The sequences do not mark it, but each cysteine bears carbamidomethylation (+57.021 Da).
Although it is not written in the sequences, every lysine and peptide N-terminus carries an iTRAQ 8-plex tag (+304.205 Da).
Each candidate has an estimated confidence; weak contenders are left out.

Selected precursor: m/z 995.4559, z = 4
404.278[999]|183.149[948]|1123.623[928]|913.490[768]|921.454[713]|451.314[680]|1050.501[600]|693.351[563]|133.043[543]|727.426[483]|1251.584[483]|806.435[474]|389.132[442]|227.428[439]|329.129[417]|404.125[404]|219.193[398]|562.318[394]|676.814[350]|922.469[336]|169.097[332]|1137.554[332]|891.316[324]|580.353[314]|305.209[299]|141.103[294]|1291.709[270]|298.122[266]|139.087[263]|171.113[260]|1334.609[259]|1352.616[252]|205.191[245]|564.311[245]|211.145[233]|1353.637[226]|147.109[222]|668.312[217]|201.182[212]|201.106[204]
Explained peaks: {"451.31": "y1 +K", "580.35": "y2 +E", "727.43": "y3 +F", "913.49": "y5 +GE", "1123.62": "y7 +PI", "562.32": "y7++", "1291.71": "y9 +PA", "404.28": "b1 +V", "564.31": "b2 +C", "693.35": "b3 +E", "806.44": "b4 +L", "921.45": "b5 +D", "1050.50": "b6 +E", "1137.55": "b7 +S", "1251.58": "b8 +N", "1352.62": "b9 +T", "1334.61": "b9-H2O", "141.10": "internal-PA-CO", "169.10": "internal-PA", "171.11": "internal-IG", "183.15": "internal-PI-CO", "211.15": "internal-PI", "329.13": "internal-CPA", "389.13": "internal-PMC", "133.04": "imm(C(cam))", "305.21": "cleaved tag"}
Peptide matches:
1. VCELDESNTPMCVCQDPTSCPAPIGEFEK - very high
Mods: only the fixed ones; Elemental formula: C152[13C]14H264N42[15N]2O58S5; Calculated monoisotopic mass: 3977.8075 Da; Matched intensity: 75%; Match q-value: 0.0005; Order not shown by the fragments: P10-C20, P21-A22, P23-I24, G25-E26

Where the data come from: Sample from Capra hircus. The protein sample was treated with trypsin for digestion. Measurements were performed with Q Exactive HF as the instrument.